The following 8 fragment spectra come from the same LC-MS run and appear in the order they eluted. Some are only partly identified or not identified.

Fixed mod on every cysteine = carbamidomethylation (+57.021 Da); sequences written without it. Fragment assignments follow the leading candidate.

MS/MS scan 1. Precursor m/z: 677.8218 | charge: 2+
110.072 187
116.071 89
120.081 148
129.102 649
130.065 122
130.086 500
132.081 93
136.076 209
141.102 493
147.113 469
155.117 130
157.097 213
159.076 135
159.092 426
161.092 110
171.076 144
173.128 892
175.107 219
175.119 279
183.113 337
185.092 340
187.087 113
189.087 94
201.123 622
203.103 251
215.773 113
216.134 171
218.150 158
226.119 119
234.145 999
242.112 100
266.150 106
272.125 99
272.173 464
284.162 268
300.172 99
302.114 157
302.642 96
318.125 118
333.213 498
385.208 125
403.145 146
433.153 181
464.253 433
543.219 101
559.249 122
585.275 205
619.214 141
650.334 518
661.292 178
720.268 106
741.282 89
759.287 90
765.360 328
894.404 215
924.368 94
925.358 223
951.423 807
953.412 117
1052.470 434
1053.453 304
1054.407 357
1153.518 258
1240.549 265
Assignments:
y1 +K: 147.113
y2 +S: 234.145
y3 +V: 333.213
y4 +M: 464.253
y5 +W: 650.334
y6 +D: 765.360
y7 +E: 894.404
y8 +G: 951.423
y9 +T: 1052.470
y10 +T: 1153.518
y11 +S: 1240.549
b2 +IS: 201.123
y1-H2O: 129.102
y1-NH3: 130.086
y2-H2O: 216.134
b2-H2O: 183.113
b3-H2O: 284.162
b4-H2O: 385.208
a2: 173.128
int TG: 159.076
int ST-CO: 161.092
int ST-H2O: 171.076
int TT-CO: 175.107
int TT-H2O: 185.092
int ST: 189.087
int TT: 203.103
int DW: 302.114
int WM: 318.125
int TGED: 403.145
int DWM: 433.153
immonium W: 159.092
Top hit: ISTTGEDWMVSK isolated at M+1 (confidence 99%)
Calculated mass: 1352.6282 Da
Bonds covered: 11 of 11
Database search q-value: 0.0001

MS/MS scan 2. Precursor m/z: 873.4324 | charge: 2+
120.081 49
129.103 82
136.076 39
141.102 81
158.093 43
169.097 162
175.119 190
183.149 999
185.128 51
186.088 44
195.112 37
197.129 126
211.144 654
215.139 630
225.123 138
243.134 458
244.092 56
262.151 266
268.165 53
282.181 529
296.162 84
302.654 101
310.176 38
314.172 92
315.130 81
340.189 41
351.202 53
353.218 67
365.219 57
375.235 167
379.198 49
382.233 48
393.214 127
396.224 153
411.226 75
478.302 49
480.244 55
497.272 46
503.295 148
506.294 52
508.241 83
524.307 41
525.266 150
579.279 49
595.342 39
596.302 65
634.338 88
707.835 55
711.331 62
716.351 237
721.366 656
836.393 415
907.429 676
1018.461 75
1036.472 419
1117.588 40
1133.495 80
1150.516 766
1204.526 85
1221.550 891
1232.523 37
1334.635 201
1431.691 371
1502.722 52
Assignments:
y1 +R: 175.119
y2 +S: 262.151
y3 +I: 375.235
y4 +Q: 503.295
y5 +M: 634.338
y6 +S: 721.366
y7 +D: 836.393
y8 +A: 907.429
y9 +E: 1036.472
y10 +N: 1150.516
y11 +A: 1221.550
y12 +L: 1334.635
y13 +P: 1431.691
y13^2+: 716.351
y14 +A: 1502.722
b2 +EL: 243.134
b3 +A: 314.172
b4 +P: 411.226
b5 +L: 524.307
b6 +A: 595.342
y1-NH3: 158.093
y9-H2O: 1018.461
y10-NH3: 1133.495
y11-NH3: 1204.526
y13-NH3^2+: 707.835
b2-H2O: 225.123
b3-H2O: 296.162
b4-H2O: 393.214
b5-H2O: 506.294
a2: 215.139
int AP-CO: 141.102
int AP: 169.097
int PL-CO: 183.149
int LA: 185.128
int AN: 186.088
int PL: 211.144
int NE: 244.092
int LAP: 282.181
int ANE: 315.130
int APLA: 353.218
int PLAN: 396.224
int PLANE: 525.266
int PLANEA: 596.302
Top hit: ELAPLANEADSMQISR isolated at M+1 (confidence 99%)
Calculated mass: 1743.8461 Da
Bonds covered: 14 of 15
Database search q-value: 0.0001

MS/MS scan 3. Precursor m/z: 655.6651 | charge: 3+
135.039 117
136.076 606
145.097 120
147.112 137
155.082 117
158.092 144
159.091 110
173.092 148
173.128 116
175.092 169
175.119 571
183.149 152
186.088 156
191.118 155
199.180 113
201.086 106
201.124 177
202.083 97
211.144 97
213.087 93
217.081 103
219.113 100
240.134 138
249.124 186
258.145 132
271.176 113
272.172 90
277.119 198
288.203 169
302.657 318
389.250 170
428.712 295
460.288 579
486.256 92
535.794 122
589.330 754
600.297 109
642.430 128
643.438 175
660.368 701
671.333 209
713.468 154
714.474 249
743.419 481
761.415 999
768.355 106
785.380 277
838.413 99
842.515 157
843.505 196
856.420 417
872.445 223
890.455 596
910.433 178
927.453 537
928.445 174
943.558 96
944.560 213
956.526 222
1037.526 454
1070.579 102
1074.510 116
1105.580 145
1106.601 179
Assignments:
y1 +R: 175.119
y2 +L: 288.203
y3 +T: 389.250
y4 +A: 460.288
y5 +E: 589.330
y6 +A: 660.368
y7 +T: 761.415
y8 +E: 890.455
y9 +F: 1037.526
b4: 486.256
b5 +N: 600.297
b6 +A: 671.333
b7 +N: 785.380
b8 +A: 856.420
b8^2+: 428.712
b9 +A: 927.453
y1-NH3: 158.092
y2-NH3: 271.176
y8-H2O: 872.445
b7-NH3: 768.355
b8-H2O: 838.413
b9-NH3: 910.433
int TA-CO: 145.097
int TA-H2O: 155.082
int TA: 173.092
int NA: 186.088
int AF-CO: 191.118
int AE: 201.086
int AF: 219.113
int FE-CO: 249.124
int FE: 277.119
Top hit: KDLENANAAFETAEATLR isolated at M+1 (confidence 99%)
Calculated mass: 1962.9647 Da
Bonds covered: 14 of 17
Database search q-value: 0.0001

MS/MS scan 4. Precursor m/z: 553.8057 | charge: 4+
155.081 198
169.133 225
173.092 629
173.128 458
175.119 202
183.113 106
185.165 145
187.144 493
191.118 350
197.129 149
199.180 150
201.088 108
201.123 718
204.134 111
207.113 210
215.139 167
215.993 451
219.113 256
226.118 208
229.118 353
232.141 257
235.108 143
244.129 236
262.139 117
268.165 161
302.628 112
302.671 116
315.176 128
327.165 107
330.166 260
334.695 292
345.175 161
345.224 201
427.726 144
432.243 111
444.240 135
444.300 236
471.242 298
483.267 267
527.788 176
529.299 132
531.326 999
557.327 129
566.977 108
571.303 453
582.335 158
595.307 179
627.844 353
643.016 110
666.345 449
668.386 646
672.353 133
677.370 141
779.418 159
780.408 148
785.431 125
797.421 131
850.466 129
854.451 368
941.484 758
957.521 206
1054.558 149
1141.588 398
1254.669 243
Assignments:
y1 +R: 175.119
y2 +G: 232.141
y3 +I: 345.224
y4 +V: 444.300
y5 +S: 531.326
y6 +H: 668.386
y6^2+: 334.695
y7 +E: 797.421
y8 +G: 854.451
y8^2+: 427.726
y9 +S: 941.484
y9^2+: 471.242
y10 +L: 1054.558
y10^2+: 527.788
y11 +S: 1141.588
y11^2+: 571.303
y12 +I: 1254.669
y12^2+: 627.844
y13^2+ +V: 677.370
b2 +AT: 173.092
b9: 957.521
y7-H2O: 779.418
y7-NH3: 780.408
b2-H2O: 155.081
b3-H2O: 268.165
int IS-CO: 173.128
int IS-H2O: 183.113
int TL-CO: 187.144
int TL-H2O: 197.129
int IS: 201.123
int TL: 215.139
int LD: 229.118
int DK: 244.129
int TDK-H2O: 327.165
int TLD: 330.166
int TDK: 345.175
Top hit: ATLDLTDKVISLSGEHSVIGR isolated at M+1 (confidence 99%)
Calculated mass: 2210.1907 Da
Bonds covered: 14 of 20
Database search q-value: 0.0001

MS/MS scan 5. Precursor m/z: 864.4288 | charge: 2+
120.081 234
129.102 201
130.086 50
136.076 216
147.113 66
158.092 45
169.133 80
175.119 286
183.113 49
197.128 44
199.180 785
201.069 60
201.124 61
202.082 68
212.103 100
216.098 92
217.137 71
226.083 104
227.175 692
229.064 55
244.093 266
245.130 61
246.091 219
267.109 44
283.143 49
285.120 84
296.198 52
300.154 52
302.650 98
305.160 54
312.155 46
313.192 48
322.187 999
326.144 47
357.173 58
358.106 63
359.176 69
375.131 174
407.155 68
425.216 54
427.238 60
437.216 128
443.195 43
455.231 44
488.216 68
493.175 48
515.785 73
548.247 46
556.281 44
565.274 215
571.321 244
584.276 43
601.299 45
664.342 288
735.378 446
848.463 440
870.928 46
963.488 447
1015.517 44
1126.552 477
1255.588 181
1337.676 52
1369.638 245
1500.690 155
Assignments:
y1 +R: 175.119
y2 +F: 322.187
y3 +D: 437.216
y4 +Q: 565.274
y5 +V: 664.342
y6 +A: 735.378
y7 +L: 848.463
y8 +D: 963.488
y9 +Y: 1126.552
y10 +E: 1255.588
y11 +N: 1369.638
y12 +M: 1500.690
b2 +IL: 227.175
b5 +MNE: 601.299
y1-NH3: 158.092
y2-NH3: 305.160
y4-NH3: 548.247
b4-NH3: 455.231
b5-NH3: 584.276
a2: 199.180
int NE-CO: 216.098
int LM-CO: 217.137
int NE-H2O: 226.083
int NE: 244.093
int LM: 245.130
int MN: 246.091
int DLA: 300.154
int LMN: 359.176
int MNE: 375.131
int NEY: 407.155
int LMNE: 488.216
immonium F: 120.081
immonium Y: 136.076
Top hit: ILMNEYDLAVQDFR isolated at M+1 (confidence 99%)
Calculated mass: 1725.8396 Da
Bonds covered: 12 of 13
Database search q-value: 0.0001

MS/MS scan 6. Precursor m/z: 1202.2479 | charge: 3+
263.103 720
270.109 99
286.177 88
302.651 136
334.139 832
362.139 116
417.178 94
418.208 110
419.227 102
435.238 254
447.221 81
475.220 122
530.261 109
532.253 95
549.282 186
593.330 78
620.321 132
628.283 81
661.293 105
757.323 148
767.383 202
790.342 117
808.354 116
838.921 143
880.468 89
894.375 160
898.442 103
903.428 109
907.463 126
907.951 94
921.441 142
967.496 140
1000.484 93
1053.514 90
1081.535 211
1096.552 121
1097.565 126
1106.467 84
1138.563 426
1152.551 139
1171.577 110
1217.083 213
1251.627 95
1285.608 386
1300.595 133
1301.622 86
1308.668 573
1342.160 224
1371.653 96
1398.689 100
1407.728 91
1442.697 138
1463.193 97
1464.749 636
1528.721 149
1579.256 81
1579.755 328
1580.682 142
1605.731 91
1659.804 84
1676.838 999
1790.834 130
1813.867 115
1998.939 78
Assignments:
y3 +PYR: 435.238
y4 +N: 549.282
y5 +A: 620.321
y6 +F: 767.383
y7 +L: 880.468
y8 +S: 967.496
y9 +N: 1081.535
y10 +G: 1138.563
y11 +L: 1251.627
y12 +G: 1308.668
y13 +V: 1407.728
y14 +G: 1464.749
y15 +D: 1579.755
y16 +P: 1676.838
y16^2+: 838.921
y17 +H: 1813.867
y17^2+: 907.463
y19 +GQ: 1998.939
y22^2+ +AAY: 1152.551
y23^2+ +E: 1217.083
y24^2+ +H: 1285.608
y25^2+ +L: 1342.160
y26^2+ +L: 1398.689
y27^2+ +E: 1463.193
y28^2+ +M: 1528.721
y29^2+ +T: 1579.256
b2 +FD: 263.103
b3 +A: 334.139
b4 +L: 447.221
b7 +TME: 808.354
b8 +L: 921.441
b10 +LH: 1171.577
b12 +EA: 1371.653
b13 +A: 1442.697
b14 +Y: 1605.731
b16 +GQ: 1790.834
y3-NH3: 418.208
y4-NH3: 532.253
y16-NH3: 1659.804
y17-H2O^2+: 898.442
b5-H2O: 530.261
b6-H2O: 661.293
b7-H2O: 790.342
b8-H2O: 903.428
a4: 419.227
int PDG: 270.109
int ALT: 286.177
int TME: 362.139
int LTME: 475.220
Top hit: FDALTMELLHEAAYGQHPDGVGLGNSLFANPYR isolated at M+1 (confidence 99%)
Calculated mass: 3602.7253 Da
Bonds covered: 28 of 32
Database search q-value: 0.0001

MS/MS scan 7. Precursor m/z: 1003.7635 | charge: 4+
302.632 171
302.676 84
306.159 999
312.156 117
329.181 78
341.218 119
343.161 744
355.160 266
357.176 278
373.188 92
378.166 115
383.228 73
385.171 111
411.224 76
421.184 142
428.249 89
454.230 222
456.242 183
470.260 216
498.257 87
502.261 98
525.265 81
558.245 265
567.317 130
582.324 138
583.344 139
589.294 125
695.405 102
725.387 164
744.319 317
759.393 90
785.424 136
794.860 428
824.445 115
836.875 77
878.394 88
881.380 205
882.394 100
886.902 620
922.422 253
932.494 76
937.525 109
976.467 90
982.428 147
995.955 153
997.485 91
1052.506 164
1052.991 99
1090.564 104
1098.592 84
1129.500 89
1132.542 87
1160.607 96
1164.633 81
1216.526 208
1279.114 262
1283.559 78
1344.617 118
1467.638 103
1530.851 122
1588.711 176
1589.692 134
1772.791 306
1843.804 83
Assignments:
y2 +MR: 306.159
y3 +D: 421.184
y4 +H: 558.245
y5 +W: 744.319
y6 +H: 881.380
y7 +T: 982.428
y8 +F: 1129.500
y9 +S: 1216.526
y12 +PFQ: 1588.711
y12^2+: 794.860
y14 +PS: 1772.791
y14^2+: 886.902
y15 +A: 1843.804
y15^2+: 922.422
y16^2+ +F: 995.955
y17^2+ +I: 1052.506
y21^2+: 1279.114
y24^3+ +ELK: 976.467
b3 +VDQ: 343.161
b4 +L: 456.242
y14-NH3^2+: 878.394
b5-H2O: 525.265
b7-H2O: 725.387
a4: 428.249
int QLS: 329.181
int ILN: 341.218
int PEQ: 355.160
int DQL: 357.176
int PFQ: 373.188
int PEQV: 454.230
int LNIE: 470.260
int PEQVI: 567.317
Top hit: VDQLSSILNIELKPEQVIFAPSPFQSFTHWHDMR isolated at M+2 (confidence 95%)
Calculated mass: 4009.0196 Da
Bonds covered: 17 of 33
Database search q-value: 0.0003

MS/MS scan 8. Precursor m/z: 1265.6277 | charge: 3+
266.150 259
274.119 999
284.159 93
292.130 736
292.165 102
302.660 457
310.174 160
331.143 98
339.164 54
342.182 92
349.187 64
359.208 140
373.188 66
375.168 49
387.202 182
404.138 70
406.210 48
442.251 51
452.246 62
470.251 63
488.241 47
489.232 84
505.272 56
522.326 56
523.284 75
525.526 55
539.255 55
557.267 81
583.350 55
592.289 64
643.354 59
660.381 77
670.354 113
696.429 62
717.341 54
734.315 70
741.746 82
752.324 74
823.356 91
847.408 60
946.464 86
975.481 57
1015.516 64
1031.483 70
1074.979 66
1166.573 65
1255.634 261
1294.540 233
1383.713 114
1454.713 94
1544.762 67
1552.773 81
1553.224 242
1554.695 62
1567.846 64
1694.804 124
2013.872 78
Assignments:
y5: 592.289
y6 +C: 752.324
y7 +A: 823.356
y12: 1294.540
y20^2+: 1074.979
y29^2+: 1552.773
b3 +GFS: 292.130
y4-NH3: 488.241
y6-H2O: 734.315
b3-H2O: 274.119
b4-H2O: 387.202
b7-H2O: 670.354
b27-NH3^2+: 1383.713
int PSV-H2O: 266.150
int PSV: 284.159
int ITC: 375.168
Top hit: GFSLPSVPTASILLFLHGQGTITCPSTGEACSQETK isolated at M+3 (confidence 55%); GFSLPSVPTASILLFLHGQ[Deamidated]GTITCPSTGEACSQETK isolated at M+2 (confidence 5%)
The extra dalton could be deamidation or an isotope peak.

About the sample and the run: Origin (species): Echinococcus multilocularis. Sample conditions: material: metacestode vesicle tissue; method: nanoLC C18, Q Exactive, data-dependent label-free. The enzyme used for digestion was trypsin. How were the ions fragmented? By HCD.